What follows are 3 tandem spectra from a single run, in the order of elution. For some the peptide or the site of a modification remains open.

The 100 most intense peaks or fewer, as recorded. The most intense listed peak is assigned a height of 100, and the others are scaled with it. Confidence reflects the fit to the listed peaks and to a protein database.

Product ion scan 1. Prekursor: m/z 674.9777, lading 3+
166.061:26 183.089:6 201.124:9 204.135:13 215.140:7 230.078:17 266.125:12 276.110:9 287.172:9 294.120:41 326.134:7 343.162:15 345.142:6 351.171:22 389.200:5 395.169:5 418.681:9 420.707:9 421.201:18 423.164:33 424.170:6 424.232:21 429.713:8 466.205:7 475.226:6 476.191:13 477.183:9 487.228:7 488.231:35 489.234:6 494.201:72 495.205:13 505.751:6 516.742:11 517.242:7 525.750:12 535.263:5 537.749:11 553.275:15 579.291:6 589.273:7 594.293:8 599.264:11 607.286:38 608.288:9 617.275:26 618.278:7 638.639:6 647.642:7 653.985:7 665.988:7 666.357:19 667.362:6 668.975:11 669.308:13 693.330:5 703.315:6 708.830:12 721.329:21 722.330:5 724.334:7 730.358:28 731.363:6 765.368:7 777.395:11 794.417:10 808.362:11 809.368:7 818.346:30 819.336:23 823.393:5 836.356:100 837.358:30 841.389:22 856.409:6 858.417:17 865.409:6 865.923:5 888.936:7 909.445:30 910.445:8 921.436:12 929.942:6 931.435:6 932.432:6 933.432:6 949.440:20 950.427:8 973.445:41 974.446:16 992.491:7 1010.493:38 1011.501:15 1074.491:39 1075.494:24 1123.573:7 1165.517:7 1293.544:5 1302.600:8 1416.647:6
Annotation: 204.135 is y2 +GK, 351.171 is y3 +M[+15.9949], 488.231 is y4 +H, 617.275 is y5 +E, 730.358 is y6 +L, 858.417 is y7 +Q, 429.713 is y7^2, 973.445 is y8 +D, 487.228 is y8^2, 1074.491 is y9 +T, 537.749 is y9^2, 594.293 is y10^2 +L, 1302.600 is y11 +D, 1416.647 is y12 +N, 708.830 is y12^2, 765.368 is y13^2 +L, 865.409 is y15^2 +EA, 166.061 is b1 +[+27.9949]-H, 294.120 is b2 +Q, 423.164 is b3 +E, 494.201 is b4 +A, 607.286 is b5 +L, 721.329 is b6 +N, 836.356 is b7 +D, 418.681 is b7^2, 949.440 is b8 +L, 475.226 is b8^2, 525.750 is b9^2 +T, 1165.517 is b10 +D, 287.172 is y3-CH4SO, 424.232 is y4-CH4SO, 553.275 is y5-CH4SO, 599.264 is y5-H2O, 666.357 is y6-CH4SO, 794.417 is y7-CH4SO, 841.389 is y7-NH3, 420.707 is y7-H2O^2, 421.201 is y7-NH3^2, 909.445 is y8-CH4SO, 1010.493 is y9-CH4SO, 505.751 is y9-CH4SO^2, 1123.573 is y10-CH4SO, 856.409 is y15-H2O^2, 276.110 is b2-H2O, 476.191 is b4-H2O, 589.273 is b5-H2O, 703.315 is b6-H2O, 818.346 is b7-H2O, 819.336 is b7-NH3, 931.435 is b8-H2O, 516.742 is b9-H2O^2, 266.125 is a2, 395.169 is a3, 466.205 is a4, 579.291 is a5, 693.330 is a6, 808.362 is a7, 668.975 is p-H2O^3, 215.140 is internal LT, 230.078 is internal ND, 343.162 is internal LND, 345.142 is internal TDQ, 424.170 is b3 13C, 489.234 is y4 13C, 495.205 is b4 13C, 517.242 is b9-H2O^2 13C, 608.288 is b5 13C, 618.278 is y5 13C, 667.362 is y6-CH4SO 13C, 669.308 is p-H2O^3 13C, 722.330 is b6 13C, 731.363 is y6 13C, 809.368 is a7 13C, 837.358 is b7 13C, 910.445 is y8-CH4SO 13C, 932.432 is b8-H2O 13C, 933.432 is b8-H2O 13C2, 974.446 is y8 13C, 1011.501 is y9-CH4SO 13C, 1075.494 is y9 13C
Proposed sequence: [+27.9949]-HQEALNDLTDQLEHM[+15.9949]GK - 85%
Modifications: formylation on the N-terminus and oxidation on M15
Elemental formula: C83H131N25O32S
Taxon: Mytilus edulis

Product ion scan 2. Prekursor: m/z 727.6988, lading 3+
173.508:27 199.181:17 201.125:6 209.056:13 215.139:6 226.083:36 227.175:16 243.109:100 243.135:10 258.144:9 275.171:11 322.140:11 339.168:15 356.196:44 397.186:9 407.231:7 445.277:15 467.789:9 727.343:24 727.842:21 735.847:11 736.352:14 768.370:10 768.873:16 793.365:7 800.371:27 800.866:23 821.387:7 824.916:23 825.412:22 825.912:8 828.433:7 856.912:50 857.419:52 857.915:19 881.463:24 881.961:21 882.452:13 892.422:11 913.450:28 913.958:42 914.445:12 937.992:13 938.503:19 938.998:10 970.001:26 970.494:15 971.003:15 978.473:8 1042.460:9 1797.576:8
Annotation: 275.171 is y2 +QK, 445.277 is y4 +GL, 821.387 is y7 +M[+15.9949]ND, 892.422 is y8 +A, 735.847 is y13^2, 800.371 is y14^2 +E, 856.912 is y15^2 +I, 913.450 is y16^2 +I, 970.001 is y17^2 +L, 243.109 is b2 +NQ, 356.196 is b3 +L, 258.144 is y2-NH3, 768.370 is y14-CH4SO^2, 824.916 is y15-CH4SO^2, 937.992 is y17-CH4SO^2, 226.083 is b2-NH3, 339.168 is b3-NH3, 199.181 is internal LI-CO, 201.125 is internal SL, 215.139 is internal IE-CO, 227.175 is internal LI, 243.135 is internal IE, 736.352 is y13^2 13C, 768.873 is y14-CH4SO^2 13C, 800.866 is y14^2 13C, 825.412 is y15-CH4SO^2 13C, 825.912 is y15-CH4SO^2 13C2, 857.419 is y15^2 13C, 857.915 is y15^2 13C2, 913.958 is y16^2 13C, 970.494 is y17^2 13C, 971.003 is y17^2 13C2
Proposed sequence: NQLIIEIDSLQAM[+15.9949]NDGLQK, carrying a sodium ion in place of a proton (+21.982 Da) at an undetermined site - 90%
Taxon: Mytilus edulis

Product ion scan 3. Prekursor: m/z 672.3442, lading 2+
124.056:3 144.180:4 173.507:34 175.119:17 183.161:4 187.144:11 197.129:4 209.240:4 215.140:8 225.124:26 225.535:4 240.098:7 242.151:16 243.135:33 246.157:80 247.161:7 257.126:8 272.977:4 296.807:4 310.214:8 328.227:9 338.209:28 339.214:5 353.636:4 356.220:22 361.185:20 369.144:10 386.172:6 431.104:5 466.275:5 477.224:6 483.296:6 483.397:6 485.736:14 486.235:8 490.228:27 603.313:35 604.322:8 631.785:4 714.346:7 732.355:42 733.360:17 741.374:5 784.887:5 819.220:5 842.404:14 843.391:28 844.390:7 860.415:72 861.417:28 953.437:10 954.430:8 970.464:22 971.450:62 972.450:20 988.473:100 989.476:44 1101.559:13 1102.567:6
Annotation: 175.119 is y1 +R, 246.157 is y2 +A, 361.185 is y3 +D, 490.228 is y4 +E, 603.313 is y5 +L, 732.355 is y6 +E, 860.415 is y7 +Q, 988.473 is y8 +Q, 1101.559 is y9 +I, 243.135 is b2 +[+27.9949]-IT, 356.220 is b3 +I, 741.374 is b6 +QQE, 714.346 is y6-H2O, 842.404 is y7-H2O, 843.391 is y7-NH3, 970.464 is y8-H2O, 971.450 is y8-NH3, 485.736 is y8-H2O^2, 225.124 is b2-H2O, 338.209 is b3-H2O, 215.140 is a2, 328.227 is a3, 242.151 is internal IQ, 257.126 is internal QQ, 386.172 is internal QQE, 247.161 is y2 13C, 339.214 is b3-H2O 13C, 486.235 is y8-H2O^2 13C, 733.360 is y6 13C, 844.390 is y7-NH3 13C, 861.417 is y7 13C, 972.450 is y8-NH3 13C, 989.476 is y8 13C, 1102.567 is y9 13C
Proposed sequence: [+27.9949]-ITIQQELEDAR - 75% or IT[+27.9949]IQQELEDAR - 15%
Taxon: Mytilus edulis

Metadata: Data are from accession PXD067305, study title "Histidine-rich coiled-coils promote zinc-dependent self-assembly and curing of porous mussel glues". The sample was sourced from Mytilus edulis. The study examines a histidine-rich mussel foot protein (mefp-12) and its role in zinc-dependent assembly and curing of mussel adhesive plaques. Gel bands of mussel glue proteins were analysed by proteomics to identify proteins. Digestion of the proteins employed trypsin. Spectrometer: Orbitrap Fusion.